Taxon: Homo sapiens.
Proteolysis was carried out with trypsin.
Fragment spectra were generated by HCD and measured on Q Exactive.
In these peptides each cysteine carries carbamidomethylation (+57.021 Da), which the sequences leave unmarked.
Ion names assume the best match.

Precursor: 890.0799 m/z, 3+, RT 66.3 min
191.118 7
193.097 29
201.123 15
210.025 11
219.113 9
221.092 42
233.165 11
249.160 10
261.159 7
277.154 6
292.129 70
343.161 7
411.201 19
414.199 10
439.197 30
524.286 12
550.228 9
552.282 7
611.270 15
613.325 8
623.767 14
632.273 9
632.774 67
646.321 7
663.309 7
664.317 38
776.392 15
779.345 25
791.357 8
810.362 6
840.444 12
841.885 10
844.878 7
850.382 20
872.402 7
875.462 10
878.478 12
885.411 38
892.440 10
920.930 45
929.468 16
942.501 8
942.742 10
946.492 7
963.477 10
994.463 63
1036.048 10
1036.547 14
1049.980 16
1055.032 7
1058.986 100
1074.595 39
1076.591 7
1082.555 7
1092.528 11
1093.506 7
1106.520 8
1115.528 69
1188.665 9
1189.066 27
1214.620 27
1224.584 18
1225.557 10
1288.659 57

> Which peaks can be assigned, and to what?
y18^2 = 1058.986; b3 = 292.129; y19^2 = 1115.528; y17^2 = 994.463; y16^2 = 920.930; b2 = 221.092; y15^2 = 885.411; y5 = 664.317; b4 = 439.197; a2 = 193.097; y20^2 = 1189.066; y6 = 779.345; a4 = 411.201; y21^2 = 1224.584; y18-H2O^2 = 1049.980; a5 = 524.286; internal FI-CO = 233.165; y9 = 1092.528; y7 = 892.440; y8 = 963.477; y14^2 = 841.885; internal AF = 219.113; y19-H2O^2 = 1106.520; b5 = 552.282; internal FI = 261.159; b15-NH3^2 = 844.878; y11^2 = 646.321; b6-H2O = 663.309; internal AF-CO = 191.118

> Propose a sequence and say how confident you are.
GYAFIEFASFEDAKEALN(+0.98)SCNKR
Assignment confidence: secure
Alternative assignments: -

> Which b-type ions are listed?
b2, b3, b4 and b5.

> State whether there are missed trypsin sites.
n = 2; after K14 and K22.

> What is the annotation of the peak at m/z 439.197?
Ion b4 is the peak at m/z 439.197: the first 4 residues (GYAF), charge 1+.

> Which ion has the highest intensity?
What appears at m/z 1058.986 is y18^2, namely the last 18 residues (EFASFEDAKEALNSCNKR), charge 2+.